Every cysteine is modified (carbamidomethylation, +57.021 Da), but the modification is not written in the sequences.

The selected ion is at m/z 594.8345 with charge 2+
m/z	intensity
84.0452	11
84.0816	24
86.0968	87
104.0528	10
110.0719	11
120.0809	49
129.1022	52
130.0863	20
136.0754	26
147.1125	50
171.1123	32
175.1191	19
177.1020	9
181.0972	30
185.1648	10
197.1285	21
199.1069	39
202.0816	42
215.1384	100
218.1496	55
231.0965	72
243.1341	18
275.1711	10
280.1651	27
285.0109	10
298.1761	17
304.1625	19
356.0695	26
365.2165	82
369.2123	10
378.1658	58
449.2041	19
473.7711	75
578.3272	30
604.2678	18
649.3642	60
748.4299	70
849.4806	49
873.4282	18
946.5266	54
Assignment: EIPTVAGFVQK - secure, 99%
PTMs: none
Calculated mass: 1187.6550 Da
Error: -0.5 ppm
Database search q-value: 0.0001
Protein match: Dense granule protein GRA14 (TGGT1_239740, A0A125YJW1)
Protein positions: 105-115
Order taken from the database: E1-I2, G7-V9
Annotation: 84.0452 [E-H2O immonium], 84.0816 [K-NH3 immonium], 86.0968 [L/I immonium], 120.0809 [F immonium], 129.1022 [y1-H2O], 130.0863 [y1-NH3], 147.1125 [y1], 171.1123 [internal VA], 181.0972 [internal PT-H2O], 199.1069 [internal PT], 215.1384 [a2], 243.1341 [b2], 275.1711 [y2], 280.1651 [internal PTV-H2O], 298.1761 [internal PTV], 304.1625 [internal GFV], 369.2123 [internal PTVA], 473.7711 [y9++], 578.3272 [y5], 649.3642 [y6], 748.4299 [y7], 849.4806 [y8], 946.5266 [y9]

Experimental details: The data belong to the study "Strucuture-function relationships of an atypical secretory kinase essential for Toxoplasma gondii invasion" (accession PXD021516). Sample species: Toxoplasma gondii GT1. Enzymatic digestion was performed using trypsin. Spectra were acquired on Q Exactive Plus.